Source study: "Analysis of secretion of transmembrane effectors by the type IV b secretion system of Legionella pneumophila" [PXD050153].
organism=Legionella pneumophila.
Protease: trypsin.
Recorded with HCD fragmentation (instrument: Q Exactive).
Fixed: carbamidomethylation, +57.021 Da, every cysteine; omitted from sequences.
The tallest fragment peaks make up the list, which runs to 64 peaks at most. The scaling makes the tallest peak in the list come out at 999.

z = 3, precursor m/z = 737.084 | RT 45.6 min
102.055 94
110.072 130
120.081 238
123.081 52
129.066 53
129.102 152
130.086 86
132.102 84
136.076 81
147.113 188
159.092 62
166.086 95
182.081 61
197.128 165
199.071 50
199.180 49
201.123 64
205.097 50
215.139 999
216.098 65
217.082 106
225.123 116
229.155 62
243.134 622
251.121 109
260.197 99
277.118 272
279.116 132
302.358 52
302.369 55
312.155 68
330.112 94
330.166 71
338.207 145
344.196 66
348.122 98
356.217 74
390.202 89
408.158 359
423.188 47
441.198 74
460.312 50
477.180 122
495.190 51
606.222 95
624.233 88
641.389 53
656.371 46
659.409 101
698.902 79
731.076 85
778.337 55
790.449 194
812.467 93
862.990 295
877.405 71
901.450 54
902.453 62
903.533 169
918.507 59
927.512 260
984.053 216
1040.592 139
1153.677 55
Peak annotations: y(1) +K 147.113, y(2) +I 260.197, y(4) +SL 460.312, y(6) +AQ 659.409, y(7) +M 790.449, y(8) +L 903.533, y(9) +H 1040.592, y(10) +L 1153.677, y(11)(2+) +K 641.389, y(12)(2+) +D 698.902, y(14)(2+) +NI 812.467, y(15)(2+) +T 862.990, y(16)(2+) +E 927.512, y(17)(2+) +L 984.053, y(17)(3+) 656.371, b(2) +EI 243.134, b(3) +L 356.217, y(1)-18 129.102, y(1)-17 130.086, y(16)-18(2+) 918.507, b(2)-18 225.123, b(3)-18 338.207, a(1) 102.055, a(2) 215.139, precursor-18(3+) 731.076, internal-SL 201.123, internal-TN 216.098, H immonium 110.072
Match: EILETNIDKLHLMAQSLIK
Chance of being right: 99%
Modified residues: none
Formula: C98H169N25O30S
Calculated monoisotopic mass: 2208.2188 Da
Share of listed intensity explained: 58%
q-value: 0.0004
Measured neutral mass: 2208.230 Da